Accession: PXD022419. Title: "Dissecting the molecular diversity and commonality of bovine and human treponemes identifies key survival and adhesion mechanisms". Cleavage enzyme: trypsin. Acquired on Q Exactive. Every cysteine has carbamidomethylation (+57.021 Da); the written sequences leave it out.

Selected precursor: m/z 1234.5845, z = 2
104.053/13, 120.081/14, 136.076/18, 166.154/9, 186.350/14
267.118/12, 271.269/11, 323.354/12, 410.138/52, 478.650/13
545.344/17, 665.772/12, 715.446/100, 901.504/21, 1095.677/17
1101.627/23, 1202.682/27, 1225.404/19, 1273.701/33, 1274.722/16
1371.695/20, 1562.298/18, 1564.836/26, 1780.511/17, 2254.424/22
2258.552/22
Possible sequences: {"MYDMESFYQATSIADAVSALVR": "high, 90%"}
Chemical formula: C108H166N26O36S2
Calculated monoisotopic mass: 2467.1399 Da
Bonds covered: 8 of 21
Residues the ladder does not order: M1-D3, M4-F7, Y8-Q9, S12-I13, A14-D15, A16-V17, S18-R22
Peak annotations:
ion	m/z
immonium M	104.053
immonium F	120.081
immonium Y	136.076
a2	267.118
b3	410.138
y5	545.344
y7	715.446
y9	901.504
y11	1101.627
y12	1202.682
y13	1273.701
y15	1564.836